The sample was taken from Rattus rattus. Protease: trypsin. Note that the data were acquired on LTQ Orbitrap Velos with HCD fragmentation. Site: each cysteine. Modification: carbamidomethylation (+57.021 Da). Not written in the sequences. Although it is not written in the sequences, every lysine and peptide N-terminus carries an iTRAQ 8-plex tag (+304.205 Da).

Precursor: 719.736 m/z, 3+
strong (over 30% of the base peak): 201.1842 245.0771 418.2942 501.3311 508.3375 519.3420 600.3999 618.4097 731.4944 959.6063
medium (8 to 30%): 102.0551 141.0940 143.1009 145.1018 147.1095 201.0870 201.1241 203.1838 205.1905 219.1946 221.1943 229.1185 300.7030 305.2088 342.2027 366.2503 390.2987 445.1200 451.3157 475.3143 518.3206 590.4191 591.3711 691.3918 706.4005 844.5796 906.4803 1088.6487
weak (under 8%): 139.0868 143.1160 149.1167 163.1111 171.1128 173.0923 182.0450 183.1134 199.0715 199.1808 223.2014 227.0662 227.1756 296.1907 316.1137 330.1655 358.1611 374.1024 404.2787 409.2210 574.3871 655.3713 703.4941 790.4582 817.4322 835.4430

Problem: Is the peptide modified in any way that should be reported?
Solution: Yes, namely oxidation on M12.

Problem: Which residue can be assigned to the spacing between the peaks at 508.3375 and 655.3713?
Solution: A difference of 147.0338 is observed; it matches methionine (M) with oxidation, residue mass 147.0354.

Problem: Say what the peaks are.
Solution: 451.3157 (y(1) +K) | 508.3375 (y(2) +G) | 655.3713 (y(3) +M[+15.9949]) | 418.2942 (b(1) +I) | 519.3420 (b(2) +T) | 618.4097 (b(3) +V) | 731.4944 (b(4) +L) | 844.5796 (b(5) +L) | 959.6063 (b(6) +D) | 1088.6487 (b(7) +E) | 591.3711 (y(3)-CH4SO) | 706.4005 (y(4)-CH4SO) | 835.4430 (y(5)-CH4SO) | 906.4803 (y(6)-CH4SO) | 501.3311 (b(2)-H2O) | 600.3999 (b(3)-H2O) | 390.2987 (a(1)) | 590.4191 (a(3)) | 703.4941 (a(4)) | 143.1160 (internal-VA-CO) | 171.1128 (internal-VA) | 173.0923 (internal-AE-CO) | 183.1134 (internal-TV-H2O) | 199.1808 (internal-LL-CO) | 201.0870 (internal-AE) | 201.1241 (internal-TV) | 227.0662 (internal-DE-H2O) | 227.1756 (internal-LL) | 229.1185 (internal-LD) | 245.0771 (internal-DE) | 316.1137 (internal-AED) | 342.2027 (internal-LLD) | 358.1611 (internal-LDE) | 102.0551 (imm. E) | 305.2088 (cleaved tag)

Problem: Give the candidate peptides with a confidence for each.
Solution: {"ITVLLDEVAEDM[+15.9949]GK": 0.99}

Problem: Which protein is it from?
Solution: Paracaspase (Malt1, D4A980, Rattus norvegicus), residues 533 to 546.

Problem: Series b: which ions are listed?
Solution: b1, b2, b3, b4, b5, b6 and b7.

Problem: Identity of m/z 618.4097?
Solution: Assignment for m/z 618.4097: b(3), i.e. the first 3 residues (ITV), charge 1+.

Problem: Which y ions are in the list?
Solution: y1, y2 and y3.